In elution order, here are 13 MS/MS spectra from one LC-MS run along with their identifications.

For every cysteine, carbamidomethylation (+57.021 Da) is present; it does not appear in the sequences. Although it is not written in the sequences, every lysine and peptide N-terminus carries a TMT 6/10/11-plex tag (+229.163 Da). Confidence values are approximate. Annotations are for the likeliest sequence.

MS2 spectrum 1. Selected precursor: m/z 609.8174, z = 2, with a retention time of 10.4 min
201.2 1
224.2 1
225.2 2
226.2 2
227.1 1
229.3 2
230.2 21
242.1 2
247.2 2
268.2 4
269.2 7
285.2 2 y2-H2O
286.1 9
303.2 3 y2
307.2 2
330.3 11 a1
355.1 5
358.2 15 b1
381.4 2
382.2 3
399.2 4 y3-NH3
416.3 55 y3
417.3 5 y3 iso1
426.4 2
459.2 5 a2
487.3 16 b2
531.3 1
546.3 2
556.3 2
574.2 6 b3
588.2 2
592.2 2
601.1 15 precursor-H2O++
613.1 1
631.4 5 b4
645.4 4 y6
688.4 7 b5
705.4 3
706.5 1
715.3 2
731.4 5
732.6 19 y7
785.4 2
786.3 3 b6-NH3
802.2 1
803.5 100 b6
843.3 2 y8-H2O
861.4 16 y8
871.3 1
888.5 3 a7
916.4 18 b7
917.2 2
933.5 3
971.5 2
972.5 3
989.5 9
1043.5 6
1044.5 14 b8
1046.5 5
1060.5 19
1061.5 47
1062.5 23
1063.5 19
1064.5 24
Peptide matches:
- QESGGDLQR - confident
Chemical formula: C46[13C]4H84N15[15N]O19
Bonds covered: 8 of 8
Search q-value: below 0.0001
Protein: Integrin alpha-3 (Itga3, Q62470)
Order not shown by the fragments: none

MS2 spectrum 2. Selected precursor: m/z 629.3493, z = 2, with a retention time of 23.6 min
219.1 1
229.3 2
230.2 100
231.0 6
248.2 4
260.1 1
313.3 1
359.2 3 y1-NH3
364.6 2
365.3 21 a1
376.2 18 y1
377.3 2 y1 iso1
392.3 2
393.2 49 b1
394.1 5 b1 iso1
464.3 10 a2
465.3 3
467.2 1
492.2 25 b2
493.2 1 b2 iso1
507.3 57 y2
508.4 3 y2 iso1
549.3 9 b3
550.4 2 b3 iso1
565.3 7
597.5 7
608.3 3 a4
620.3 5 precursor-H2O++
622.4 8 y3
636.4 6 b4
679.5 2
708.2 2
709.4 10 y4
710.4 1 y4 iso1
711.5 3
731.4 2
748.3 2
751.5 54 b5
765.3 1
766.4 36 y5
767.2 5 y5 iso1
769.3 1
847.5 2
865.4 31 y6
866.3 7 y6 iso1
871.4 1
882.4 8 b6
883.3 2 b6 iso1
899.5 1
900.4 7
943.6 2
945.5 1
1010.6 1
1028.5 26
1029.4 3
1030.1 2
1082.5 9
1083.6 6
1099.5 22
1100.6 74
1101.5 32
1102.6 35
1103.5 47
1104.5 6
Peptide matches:
- YVGSDMK - confident
Chemical formula: C50[13C]8H94N10[15N]2O16S
Bonds covered: 6 of 6
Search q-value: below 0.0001
Protein: Prolow-density lipoprotein receptor-related protein 1 (Lrp1, Q91ZX7)
Order not shown by the fragments: none

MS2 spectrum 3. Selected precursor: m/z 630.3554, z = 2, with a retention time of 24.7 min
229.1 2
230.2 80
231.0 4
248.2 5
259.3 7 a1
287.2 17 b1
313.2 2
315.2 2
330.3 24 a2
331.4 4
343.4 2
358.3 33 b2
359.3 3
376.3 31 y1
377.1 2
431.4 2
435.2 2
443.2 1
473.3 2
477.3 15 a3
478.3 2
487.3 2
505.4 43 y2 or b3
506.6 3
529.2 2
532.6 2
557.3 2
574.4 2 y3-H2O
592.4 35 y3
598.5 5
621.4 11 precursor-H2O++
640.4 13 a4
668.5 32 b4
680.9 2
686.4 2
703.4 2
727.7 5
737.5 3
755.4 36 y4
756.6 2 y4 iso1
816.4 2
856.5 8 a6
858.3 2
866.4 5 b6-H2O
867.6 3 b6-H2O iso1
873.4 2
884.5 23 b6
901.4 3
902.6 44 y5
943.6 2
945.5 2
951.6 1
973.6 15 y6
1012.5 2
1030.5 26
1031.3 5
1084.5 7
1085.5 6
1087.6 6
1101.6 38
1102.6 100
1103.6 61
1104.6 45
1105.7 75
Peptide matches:
- GAFYSEK - confident
Chemical formula: C53[13C]8H92N10[15N]2O16
Bonds covered: 5 of 6
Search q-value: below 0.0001
Protein: Acid sphingomyelinase-like phosphodiesterase 3b (Smpdl3b, P58242)
Order not shown by the fragments: S5-E6

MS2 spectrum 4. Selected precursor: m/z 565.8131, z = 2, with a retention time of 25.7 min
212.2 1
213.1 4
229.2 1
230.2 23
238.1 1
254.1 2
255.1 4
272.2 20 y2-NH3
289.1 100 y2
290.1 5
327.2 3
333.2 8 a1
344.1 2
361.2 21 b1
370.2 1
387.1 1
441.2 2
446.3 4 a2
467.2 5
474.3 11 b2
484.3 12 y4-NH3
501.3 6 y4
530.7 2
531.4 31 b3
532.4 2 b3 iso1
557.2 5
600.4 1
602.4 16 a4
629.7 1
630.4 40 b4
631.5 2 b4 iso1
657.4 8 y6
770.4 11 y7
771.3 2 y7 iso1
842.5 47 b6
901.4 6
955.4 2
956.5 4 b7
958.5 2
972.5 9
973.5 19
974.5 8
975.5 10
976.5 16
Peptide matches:
- MLGVPDNR - confident
Chemical formula: C45[13C]4H84N13[15N]O14S
Bonds covered: 6 of 7
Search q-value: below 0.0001
Protein: Xanthine dehydrogenase/oxidase (Xdh, Q00519)
Order not shown by the fragments: P5-D6

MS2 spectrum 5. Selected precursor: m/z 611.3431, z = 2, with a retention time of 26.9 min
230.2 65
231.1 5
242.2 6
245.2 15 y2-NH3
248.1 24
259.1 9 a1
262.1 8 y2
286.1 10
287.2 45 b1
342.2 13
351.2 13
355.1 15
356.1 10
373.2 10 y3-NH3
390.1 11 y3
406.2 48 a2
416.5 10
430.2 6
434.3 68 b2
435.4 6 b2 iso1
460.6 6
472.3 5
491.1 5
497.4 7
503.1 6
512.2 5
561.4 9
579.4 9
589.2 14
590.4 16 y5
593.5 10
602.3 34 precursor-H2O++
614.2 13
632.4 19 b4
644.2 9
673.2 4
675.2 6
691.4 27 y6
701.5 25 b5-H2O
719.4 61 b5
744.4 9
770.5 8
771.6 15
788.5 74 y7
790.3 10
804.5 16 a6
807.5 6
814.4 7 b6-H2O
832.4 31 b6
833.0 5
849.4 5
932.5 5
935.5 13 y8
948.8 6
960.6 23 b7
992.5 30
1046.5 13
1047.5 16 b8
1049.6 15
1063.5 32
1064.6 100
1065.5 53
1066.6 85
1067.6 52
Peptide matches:
- GFPTSLQSR - confident
Chemical formula: C51[13C]4H89N14[15N]O16
Bonds covered: 8 of 8
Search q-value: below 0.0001
Protein: Polyunsaturated fatty acid lipoxygenase ALOX15 (Alox15, P39654)
Order not shown by the fragments: none

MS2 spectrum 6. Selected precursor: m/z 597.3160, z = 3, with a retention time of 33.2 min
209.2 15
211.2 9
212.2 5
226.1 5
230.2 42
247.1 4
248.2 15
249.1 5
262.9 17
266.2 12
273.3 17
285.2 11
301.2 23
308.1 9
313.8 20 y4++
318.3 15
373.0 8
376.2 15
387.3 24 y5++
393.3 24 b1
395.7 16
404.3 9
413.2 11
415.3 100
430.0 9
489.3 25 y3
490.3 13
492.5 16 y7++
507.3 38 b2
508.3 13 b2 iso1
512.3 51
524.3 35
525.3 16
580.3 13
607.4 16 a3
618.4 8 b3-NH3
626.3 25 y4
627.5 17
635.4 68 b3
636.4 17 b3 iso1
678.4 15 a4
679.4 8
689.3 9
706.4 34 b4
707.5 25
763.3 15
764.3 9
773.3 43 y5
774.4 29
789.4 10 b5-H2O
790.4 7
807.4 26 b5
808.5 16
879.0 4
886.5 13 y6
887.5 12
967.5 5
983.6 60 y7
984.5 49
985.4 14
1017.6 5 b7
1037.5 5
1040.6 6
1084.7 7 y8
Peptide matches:
- YNQATPIFHQWR - confident
Chemical formula: C81[13C]4H121N22[15N]O20
Bonds covered: 9 of 11
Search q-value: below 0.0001
Protein: Vasodilator-stimulated phosphoprotein (Vasp, P70460)
Order not shown by the fragments: Q10-R12

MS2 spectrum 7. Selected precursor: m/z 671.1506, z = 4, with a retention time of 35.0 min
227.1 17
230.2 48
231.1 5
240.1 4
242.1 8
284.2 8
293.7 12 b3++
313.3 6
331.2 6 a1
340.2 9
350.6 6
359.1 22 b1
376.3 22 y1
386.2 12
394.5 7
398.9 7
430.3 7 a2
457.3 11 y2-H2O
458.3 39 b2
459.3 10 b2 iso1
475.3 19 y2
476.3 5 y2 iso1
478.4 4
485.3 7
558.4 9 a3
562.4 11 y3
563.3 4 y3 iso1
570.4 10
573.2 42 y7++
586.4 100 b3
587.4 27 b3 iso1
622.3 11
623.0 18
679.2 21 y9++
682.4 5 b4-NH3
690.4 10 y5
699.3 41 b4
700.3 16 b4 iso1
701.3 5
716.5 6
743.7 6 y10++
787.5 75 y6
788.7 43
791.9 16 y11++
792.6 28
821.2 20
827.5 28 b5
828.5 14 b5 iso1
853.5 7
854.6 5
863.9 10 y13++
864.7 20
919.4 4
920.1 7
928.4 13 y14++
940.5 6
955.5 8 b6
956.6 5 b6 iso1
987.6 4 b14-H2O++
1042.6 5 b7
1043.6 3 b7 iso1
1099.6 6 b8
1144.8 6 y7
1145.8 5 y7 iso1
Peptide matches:
- EVQLQQSGPELVKPGASVK - confident
Chemical formula: C111[13C]12H208N27[15N]3O35
Bonds covered: 16 of 18
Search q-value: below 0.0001
Order not shown by the fragments: L11-V12, G15-A16

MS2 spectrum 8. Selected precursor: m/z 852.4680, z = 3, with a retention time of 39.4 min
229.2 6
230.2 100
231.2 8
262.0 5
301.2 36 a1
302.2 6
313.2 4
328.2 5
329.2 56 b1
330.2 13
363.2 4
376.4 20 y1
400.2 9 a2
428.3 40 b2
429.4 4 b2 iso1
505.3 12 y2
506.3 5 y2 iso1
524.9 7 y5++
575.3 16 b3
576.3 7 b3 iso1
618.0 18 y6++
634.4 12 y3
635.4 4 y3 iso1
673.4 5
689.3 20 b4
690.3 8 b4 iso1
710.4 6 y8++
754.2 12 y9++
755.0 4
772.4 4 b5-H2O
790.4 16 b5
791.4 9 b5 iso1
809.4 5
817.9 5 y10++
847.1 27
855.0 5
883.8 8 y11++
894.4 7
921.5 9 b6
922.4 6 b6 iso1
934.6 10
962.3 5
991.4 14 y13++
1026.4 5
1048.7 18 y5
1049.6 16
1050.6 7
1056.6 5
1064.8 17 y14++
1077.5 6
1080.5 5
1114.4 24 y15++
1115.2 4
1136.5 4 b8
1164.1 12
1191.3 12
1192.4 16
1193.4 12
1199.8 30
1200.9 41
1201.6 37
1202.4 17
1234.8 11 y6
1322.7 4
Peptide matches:
- VVFNTMQSGQWGKEEK - confident
Chemical formula: C106[13C]12H186N25[15N]3O32S
Bonds covered: 13 of 15
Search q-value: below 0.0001
Protein: Galectin-4 (Lgals4, Q8K419)
Order not shown by the fragments: G9-Q10, G12-K13

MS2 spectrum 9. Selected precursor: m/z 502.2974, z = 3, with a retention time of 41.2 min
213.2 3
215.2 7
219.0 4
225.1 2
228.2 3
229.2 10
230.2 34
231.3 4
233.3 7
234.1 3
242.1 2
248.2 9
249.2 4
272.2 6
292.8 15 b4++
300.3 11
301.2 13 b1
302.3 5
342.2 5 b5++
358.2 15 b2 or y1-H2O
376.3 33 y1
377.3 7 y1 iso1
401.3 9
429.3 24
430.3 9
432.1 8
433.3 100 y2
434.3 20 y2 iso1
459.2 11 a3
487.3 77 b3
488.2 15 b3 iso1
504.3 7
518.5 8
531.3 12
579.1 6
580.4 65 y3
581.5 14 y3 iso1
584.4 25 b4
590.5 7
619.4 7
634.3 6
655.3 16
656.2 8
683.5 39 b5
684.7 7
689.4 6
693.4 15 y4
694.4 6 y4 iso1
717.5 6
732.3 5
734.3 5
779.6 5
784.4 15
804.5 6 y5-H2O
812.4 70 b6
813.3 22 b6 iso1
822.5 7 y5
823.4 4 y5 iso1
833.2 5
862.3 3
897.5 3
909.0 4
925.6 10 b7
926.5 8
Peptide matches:
- AGEPVELFGK - confident
Chemical formula: C64[13C]8H115N13[15N]2O19
Bonds covered: 8 of 9
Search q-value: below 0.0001
Protein: Myosin light chain kinase, smooth muscle (Mylk, Q6PDN3)
Order not shown by the fragments: G2-E3

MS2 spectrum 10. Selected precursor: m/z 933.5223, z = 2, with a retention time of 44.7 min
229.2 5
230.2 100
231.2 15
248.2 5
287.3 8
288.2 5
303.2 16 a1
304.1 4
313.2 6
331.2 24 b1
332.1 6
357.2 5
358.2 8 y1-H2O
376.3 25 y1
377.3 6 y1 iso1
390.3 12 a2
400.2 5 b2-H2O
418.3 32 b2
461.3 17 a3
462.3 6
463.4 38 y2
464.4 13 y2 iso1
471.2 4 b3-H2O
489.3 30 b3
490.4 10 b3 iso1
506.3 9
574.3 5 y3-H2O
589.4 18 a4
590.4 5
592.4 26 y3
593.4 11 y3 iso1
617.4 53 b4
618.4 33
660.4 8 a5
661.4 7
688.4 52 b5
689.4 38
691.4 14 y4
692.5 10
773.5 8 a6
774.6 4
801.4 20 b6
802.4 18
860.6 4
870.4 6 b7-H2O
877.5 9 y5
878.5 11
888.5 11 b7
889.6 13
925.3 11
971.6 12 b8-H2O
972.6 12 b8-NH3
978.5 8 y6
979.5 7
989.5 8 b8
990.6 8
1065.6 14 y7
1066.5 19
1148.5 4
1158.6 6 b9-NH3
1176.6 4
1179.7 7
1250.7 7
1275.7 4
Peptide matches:
- TSAQAISTWVESK - confident
Chemical formula: C77[13C]8H138N18[15N]2O26
Bonds covered: 12 of 12
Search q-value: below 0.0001
Protein: Serpin I2 (Serpini2, Q9JK88)
Order not shown by the fragments: none

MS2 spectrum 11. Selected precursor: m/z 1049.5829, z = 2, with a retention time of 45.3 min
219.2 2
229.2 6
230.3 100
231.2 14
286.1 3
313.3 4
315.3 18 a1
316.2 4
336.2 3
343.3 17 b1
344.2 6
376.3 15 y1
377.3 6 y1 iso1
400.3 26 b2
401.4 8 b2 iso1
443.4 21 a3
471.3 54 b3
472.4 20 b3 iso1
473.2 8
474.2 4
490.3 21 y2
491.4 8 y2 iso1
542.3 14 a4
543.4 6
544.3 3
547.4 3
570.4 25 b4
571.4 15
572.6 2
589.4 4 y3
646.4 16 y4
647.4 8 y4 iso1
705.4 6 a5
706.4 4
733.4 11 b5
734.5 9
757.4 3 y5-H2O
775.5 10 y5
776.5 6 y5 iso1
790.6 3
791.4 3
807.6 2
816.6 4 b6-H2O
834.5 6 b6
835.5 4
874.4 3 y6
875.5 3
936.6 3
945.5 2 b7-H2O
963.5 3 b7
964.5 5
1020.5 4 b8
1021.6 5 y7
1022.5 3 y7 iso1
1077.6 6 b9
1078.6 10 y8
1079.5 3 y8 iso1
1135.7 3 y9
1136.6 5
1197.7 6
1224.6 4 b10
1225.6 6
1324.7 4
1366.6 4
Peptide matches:
- LGAVYTEGGFVEGVNK - confident
Chemical formula: C90[13C]8H154N20[15N]2O28
Bonds covered: 15 of 15
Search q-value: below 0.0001
Protein: Bile salt-activated lipase (Cel, Q64285)
Order not shown by the fragments: none

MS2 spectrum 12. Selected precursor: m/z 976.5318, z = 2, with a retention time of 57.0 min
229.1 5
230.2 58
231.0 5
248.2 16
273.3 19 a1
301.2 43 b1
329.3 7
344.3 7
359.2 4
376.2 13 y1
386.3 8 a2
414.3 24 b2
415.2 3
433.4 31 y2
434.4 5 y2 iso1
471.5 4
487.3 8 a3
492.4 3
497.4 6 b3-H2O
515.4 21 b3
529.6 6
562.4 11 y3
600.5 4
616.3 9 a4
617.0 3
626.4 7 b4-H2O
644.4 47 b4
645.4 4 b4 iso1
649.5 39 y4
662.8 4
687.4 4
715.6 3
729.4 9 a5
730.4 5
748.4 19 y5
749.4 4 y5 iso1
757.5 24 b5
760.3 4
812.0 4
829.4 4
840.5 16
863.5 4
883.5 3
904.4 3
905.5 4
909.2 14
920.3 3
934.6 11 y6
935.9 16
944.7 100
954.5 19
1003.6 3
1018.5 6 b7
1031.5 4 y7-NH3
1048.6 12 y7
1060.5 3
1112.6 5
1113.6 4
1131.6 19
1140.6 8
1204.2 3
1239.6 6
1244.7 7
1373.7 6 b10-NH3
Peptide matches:
- ALTELM[Oxidation]NWVSEGK - confident
Chemical formula: C81[13C]8H144N18[15N]2O26S
Bonds covered: 12 of 12
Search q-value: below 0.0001
Protein: Prostaglandin reductase 1 (Ptgr1, Q91YR9)
Order not shown by the fragments: none

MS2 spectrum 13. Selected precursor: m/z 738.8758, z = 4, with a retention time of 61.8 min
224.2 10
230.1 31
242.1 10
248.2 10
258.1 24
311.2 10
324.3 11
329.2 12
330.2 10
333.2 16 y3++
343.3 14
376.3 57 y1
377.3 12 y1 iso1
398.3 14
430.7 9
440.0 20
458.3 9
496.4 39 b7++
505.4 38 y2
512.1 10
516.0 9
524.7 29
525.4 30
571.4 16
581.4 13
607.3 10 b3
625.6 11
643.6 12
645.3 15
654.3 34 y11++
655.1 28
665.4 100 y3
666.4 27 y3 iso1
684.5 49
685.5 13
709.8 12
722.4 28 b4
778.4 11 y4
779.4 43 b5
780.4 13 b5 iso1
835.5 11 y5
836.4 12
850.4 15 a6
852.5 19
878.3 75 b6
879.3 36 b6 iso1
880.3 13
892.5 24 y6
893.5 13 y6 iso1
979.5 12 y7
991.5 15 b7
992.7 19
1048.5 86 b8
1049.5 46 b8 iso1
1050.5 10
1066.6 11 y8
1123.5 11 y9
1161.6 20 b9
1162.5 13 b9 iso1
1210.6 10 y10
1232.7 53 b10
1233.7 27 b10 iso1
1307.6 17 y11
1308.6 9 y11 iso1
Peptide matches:
- DFDDGVLGLAWVGAPSGSSGGICEK - confident
Chemical formula: C124[13C]8H204N30[15N]2O42S
Bonds covered: 19 of 24
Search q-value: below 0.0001
Protein: Disintegrin and metalloproteinase domain-containing protein 10 (Adam10, O35598)
Order not shown by the fragments: D1-D3, W11-A14

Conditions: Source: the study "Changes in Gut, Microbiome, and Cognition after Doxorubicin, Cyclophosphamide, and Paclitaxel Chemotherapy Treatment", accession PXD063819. Derived from Mus musculus. Protein reduced, alkylated, chloroform/methanol extracted, trypsin digested, TMT 10-plex labelled and pooled; high-pH reversed-phase fractionation into 18 super-fractions; nanoLC C18 on Orbitrap Eclipse with SPS-MS3 reporter quantification. Digest: trypsin. Source instrument: Orbitrap Eclipse. MS2 resolution: low (0.5 m/z tolerance).